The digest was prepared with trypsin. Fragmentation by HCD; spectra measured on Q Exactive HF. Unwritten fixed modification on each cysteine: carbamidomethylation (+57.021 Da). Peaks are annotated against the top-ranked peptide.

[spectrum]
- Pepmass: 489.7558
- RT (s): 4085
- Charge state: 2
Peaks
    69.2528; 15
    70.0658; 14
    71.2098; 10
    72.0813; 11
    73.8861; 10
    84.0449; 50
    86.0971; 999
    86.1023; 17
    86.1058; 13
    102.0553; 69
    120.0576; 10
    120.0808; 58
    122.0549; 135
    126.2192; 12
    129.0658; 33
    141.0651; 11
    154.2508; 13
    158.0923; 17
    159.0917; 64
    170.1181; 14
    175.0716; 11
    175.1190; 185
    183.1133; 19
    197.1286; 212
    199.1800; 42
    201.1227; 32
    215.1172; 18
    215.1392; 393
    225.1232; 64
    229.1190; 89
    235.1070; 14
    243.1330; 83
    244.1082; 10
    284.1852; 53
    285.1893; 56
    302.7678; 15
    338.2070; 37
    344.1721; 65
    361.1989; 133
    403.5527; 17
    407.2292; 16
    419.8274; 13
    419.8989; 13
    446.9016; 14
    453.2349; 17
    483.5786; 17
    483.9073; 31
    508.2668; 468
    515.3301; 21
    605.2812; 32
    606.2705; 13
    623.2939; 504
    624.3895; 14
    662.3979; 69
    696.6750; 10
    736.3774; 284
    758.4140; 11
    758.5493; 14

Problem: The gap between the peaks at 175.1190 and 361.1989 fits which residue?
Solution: The observed gap, 186.0799, agrees with the residue mass of tryptophan (W), 186.0793.

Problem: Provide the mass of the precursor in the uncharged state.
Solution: That works out to 977.497 Da: (m/z − 1.00728) × 2.

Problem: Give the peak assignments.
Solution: 84.04 (imm. E-18) | 86.10 (imm. L/I) | 102.06 (a1) | 120.08 (imm. F) | 158.09 (y1-17) | 159.09 (imm. W) | 175.12 (y1) | 201.12 (internal LD-28) | 215.14 (a2) | 225.12 (b2-18) | 229.12 (internal LD) | 243.13 (b2) | 338.21 (b3-18) | 344.17 (y2-17) | 361.20 (y2) | 453.23 (b4-18) | 508.27 (y3) | 605.28 (y4-18) | 606.27 (y4-17) | 623.29 (y4) | 736.38 (y5)

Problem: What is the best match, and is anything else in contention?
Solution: ELLDFWR (prob. 99%)

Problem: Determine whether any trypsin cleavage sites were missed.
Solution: No, none.

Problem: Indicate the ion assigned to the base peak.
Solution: Identity of m/z 86.0971: imm. L/I - the immonium ion of leucine or isoleucine.